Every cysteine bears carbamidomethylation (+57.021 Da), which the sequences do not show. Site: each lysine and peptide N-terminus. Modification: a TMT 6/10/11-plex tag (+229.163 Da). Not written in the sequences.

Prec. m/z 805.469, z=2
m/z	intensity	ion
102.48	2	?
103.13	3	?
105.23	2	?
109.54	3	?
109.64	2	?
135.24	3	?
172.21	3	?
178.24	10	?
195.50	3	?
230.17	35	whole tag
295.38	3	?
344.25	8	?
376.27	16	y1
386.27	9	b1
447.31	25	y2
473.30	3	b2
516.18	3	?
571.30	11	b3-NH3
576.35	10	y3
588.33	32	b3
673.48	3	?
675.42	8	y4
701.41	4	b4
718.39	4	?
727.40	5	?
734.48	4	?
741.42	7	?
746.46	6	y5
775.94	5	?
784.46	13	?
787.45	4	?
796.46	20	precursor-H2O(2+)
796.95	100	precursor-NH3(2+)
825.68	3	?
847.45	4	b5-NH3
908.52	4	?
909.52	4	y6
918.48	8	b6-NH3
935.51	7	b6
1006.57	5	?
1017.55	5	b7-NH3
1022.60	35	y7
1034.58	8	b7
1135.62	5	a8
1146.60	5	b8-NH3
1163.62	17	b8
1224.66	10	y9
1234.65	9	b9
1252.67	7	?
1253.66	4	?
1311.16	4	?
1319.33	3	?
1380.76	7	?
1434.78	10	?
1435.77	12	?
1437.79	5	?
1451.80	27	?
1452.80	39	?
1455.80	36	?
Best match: RSDLYAVEAK
ID confidence: confident
Modified residues: only the fixed ones; Molecular formula: C66[13C]8H122N16[15N]2O21; Monoisotopic mass: 1608.9241 Da; Explained intensity: 61%; Bond coverage: 9 of 9; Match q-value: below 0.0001; Protein: Omega-amidase NIT2 (NIT2, A0ABI7X8I0)

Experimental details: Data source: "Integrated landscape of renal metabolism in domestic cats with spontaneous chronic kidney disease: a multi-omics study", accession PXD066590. The sample is from Felis catus. Experimental condition: material: kidney cortex. The digest was prepared with trypsin. The spectra were recorded on Orbitrap Fusion Lumos.